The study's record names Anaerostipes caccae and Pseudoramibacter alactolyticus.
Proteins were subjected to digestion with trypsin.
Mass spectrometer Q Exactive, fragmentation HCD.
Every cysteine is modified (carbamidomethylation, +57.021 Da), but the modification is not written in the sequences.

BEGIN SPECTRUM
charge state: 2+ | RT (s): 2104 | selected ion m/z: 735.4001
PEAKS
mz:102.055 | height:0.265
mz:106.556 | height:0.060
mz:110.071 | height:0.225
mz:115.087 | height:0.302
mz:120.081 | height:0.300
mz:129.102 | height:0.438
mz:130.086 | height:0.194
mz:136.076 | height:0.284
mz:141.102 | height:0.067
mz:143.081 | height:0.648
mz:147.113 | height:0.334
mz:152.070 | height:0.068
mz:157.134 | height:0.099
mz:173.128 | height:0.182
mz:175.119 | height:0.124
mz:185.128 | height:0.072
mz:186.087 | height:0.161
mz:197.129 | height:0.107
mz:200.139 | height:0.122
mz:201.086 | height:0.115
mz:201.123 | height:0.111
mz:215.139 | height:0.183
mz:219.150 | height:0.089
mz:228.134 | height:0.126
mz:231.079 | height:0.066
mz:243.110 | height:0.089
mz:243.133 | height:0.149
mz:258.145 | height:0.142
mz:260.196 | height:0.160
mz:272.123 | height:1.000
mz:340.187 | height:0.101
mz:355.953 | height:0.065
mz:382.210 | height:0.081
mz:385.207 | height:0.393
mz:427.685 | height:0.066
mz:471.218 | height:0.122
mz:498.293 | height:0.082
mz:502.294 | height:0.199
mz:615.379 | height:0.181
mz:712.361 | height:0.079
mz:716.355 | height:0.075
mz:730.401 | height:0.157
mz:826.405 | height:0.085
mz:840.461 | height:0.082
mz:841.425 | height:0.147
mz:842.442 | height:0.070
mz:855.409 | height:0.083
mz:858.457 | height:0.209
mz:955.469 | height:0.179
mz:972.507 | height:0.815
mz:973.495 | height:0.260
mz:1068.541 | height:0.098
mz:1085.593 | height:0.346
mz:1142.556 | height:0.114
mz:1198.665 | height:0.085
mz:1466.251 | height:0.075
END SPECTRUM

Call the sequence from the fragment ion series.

Taking the precursor at m/z 735.4001 with its charge of 2+, we get a neutral mass of 1468.786 Da.

y series | from C-terminus | start H2O + H+ (19.018):
y1 147.113: +128.095 = K
y2 260.196: +113.083 = L/I
y4 502.294: +242.098 = possibly N + Q
y5 615.379: +113.085 = L/I
y6 730.401: +115.022 = D
y7 858.457: +128.056 = Q
y8 972.507: +114.050 = N
y9 1085.593: +113.086 = L/I
y10 1198.665: +113.072 = L/I
Beyond the last y ion, up to the whole peptide (MH+): 271.13 = possibly D + R

Series: b; read from: N-terminus; start: a proton (1.007):
b2 143.081: +142.074 = possibly A + A
b3 272.123: +129.042 = E
b4 385.207: +113.084 = L/I
b5 498.293: +113.086 = L/I
b 855.409: +357.116 = an unread stretch

These singly charged ions give only part of the sequence: (142.074 Da)ELLNQDL(242.098 Da)LK. L stands for leucine or isoleucine, which have the same mass.

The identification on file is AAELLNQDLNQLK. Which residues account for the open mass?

AA accounts for the 142.074 gap (calc. 142.074).
NQ accounts for the 242.098 gap (calc. 242.102).
The peptide's calculated mass is 1468.789 Da.

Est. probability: 99%
What each peak is:
102.06 imm E
115.09 a(2)
129.10 y(1)-H2O
130.09 y(1)-NH3
143.08 b(2)
147.11 y(1)
200.14 int(LN-CO)
201.09 int(AE)
215.14 int(EL-CO)
228.13 int(LN)
243.11 int(NQ)
243.13 int(EL)
260.20 y(2)
272.12 b(3)
385.21 b(4)
471.22 int(LNQD)
498.29 b(5)
502.29 y(4)
615.38 y(5)
730.40 y(6)
840.46 y(7)-H2O
841.43 y(7)-NH3
855.41 b(8)
858.46 y(7)
955.47 y(8)-NH3
972.51 y(8)
1085.59 y(9)
1198.67 y(10)